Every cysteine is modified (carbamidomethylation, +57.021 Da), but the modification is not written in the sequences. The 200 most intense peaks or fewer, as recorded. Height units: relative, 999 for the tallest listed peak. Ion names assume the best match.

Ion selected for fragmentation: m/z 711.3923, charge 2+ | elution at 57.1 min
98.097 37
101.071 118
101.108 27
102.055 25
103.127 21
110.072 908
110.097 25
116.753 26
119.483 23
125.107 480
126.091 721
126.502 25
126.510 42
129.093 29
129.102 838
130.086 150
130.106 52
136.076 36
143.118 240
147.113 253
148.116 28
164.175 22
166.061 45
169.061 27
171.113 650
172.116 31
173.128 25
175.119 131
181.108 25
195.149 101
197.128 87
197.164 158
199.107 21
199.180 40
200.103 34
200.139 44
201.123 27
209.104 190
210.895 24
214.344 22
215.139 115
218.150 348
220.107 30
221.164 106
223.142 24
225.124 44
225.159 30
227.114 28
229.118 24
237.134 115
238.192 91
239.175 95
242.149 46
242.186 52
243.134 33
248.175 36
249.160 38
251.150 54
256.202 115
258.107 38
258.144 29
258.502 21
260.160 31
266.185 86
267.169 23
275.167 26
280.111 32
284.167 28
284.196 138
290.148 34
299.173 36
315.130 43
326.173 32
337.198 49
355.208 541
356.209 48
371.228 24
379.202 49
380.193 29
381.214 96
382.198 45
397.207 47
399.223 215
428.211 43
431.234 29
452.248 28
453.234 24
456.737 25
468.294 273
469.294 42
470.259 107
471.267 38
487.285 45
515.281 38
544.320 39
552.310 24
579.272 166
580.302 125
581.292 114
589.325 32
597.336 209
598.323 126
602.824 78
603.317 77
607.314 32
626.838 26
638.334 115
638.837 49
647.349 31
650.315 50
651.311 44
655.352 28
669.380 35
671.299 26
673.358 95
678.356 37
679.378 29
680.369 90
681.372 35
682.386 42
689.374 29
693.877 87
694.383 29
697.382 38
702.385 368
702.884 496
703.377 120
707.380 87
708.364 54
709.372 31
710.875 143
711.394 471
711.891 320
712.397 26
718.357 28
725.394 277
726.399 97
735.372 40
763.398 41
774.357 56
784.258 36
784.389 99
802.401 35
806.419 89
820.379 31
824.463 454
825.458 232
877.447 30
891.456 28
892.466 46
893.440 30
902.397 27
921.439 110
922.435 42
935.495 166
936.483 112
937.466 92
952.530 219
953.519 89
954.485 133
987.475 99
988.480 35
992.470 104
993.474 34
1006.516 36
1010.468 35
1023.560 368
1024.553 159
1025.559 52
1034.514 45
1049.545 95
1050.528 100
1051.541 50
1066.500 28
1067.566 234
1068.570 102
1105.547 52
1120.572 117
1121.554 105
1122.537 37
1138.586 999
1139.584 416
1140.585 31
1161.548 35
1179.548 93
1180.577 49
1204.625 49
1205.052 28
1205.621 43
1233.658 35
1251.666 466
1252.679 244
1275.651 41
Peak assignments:
147.113: y1 +K
218.150: y2 +A
355.208: y3 +H
468.294: y4 +L
597.336: y5 +E
725.394: y6 +Q
824.463: y7 +V
952.530: y8 +Q
1023.560: y9 +A
1138.586: y10 +D
1251.666: y11 +L
171.113: b1 +[+42.0106]-K
284.196: b2 +L
399.223: b3 +D
470.259: b4 +A
598.323: b5 +Q
697.382: b6 +V
954.485: b8 +QE
1067.566: b9 +L
1204.625: b10 +H
602.824: b10^2+
1275.651: b11 +A
638.334: b11^2+
129.102: y1-18
130.086: y1-17
200.139: y2-18
201.123: y2-17
337.198: y3-18
707.380: y6-18
708.364: y6-17
935.495: y8-17
1006.516: y9-17
1120.572: y10-18
1121.554: y10-17
1233.658: y11-18
266.185: b2-18
267.169: b2-17
381.214: b3-18
382.198: b3-17
452.248: b4-18
453.234: b4-17
580.302: b5-18
581.292: b5-17
679.378: b6-18
680.369: b6-17
936.483: b8-18
937.466: b8-17
1049.545: b9-18
1050.528: b9-17
143.118: a1
256.202: a2
371.228: a3
702.385: precursor-18^2+
702.884: precursor-17^2+
711.394: precursor^2+
181.108: HA-28 internal
200.103: AQ internal
209.104: HA internal
215.139: EL-28 internal
225.124: EL-18 internal
229.118: LD internal
243.134: EL internal
251.150: LH internal
258.107: QE internal
299.173: AQV internal
315.130: DAQ internal
380.193: ELH internal
428.211: LDAQ internal
101.071: imm. Q
101.108: imm. K
102.055: imm. E
110.072: imm. H
130.106: y1-18 iso1
148.116: y1 iso1
172.116: b1 iso1
356.209: y3 iso1
469.294: y4 iso1
638.837: b11^2+ iso1
681.372: b6-17 iso1
709.372: y6-17 iso1
711.891: precursor^2+ iso1
712.397: precursor^2+ iso2
726.399: y6 iso1
1068.570: b9 iso1
1139.584: y10 iso1
1140.585: y10 iso2
1205.621: b10 iso1
1252.679: y11 iso1
Sequence: [+42.0106]-KLDAQVQELHAK
Certainty: 90%
Mods: acetylation on the N-terminus; Chemical formula: C62H104N18O20; Precursor error: +1.8 ppm; Explained intensity: 68%; Cleavages seen: 11 of 11; From protein: Myosin-10 (Myh10, Q61879); Protein positions: 1256-1267; Species: Mus musculus

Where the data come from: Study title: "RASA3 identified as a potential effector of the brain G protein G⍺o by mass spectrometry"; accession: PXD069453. Sample species: Mus musculus. Recorded for this sample: material: whole brain lysate immunoprecipitate; treatment: control IgG IP; extract: gel plug in-gel tryptic digest. The protein sample was treated with trypsin for digestion. The peptide ions were fragmented by HCD; the mass spectrometer was Q Exactive Plus.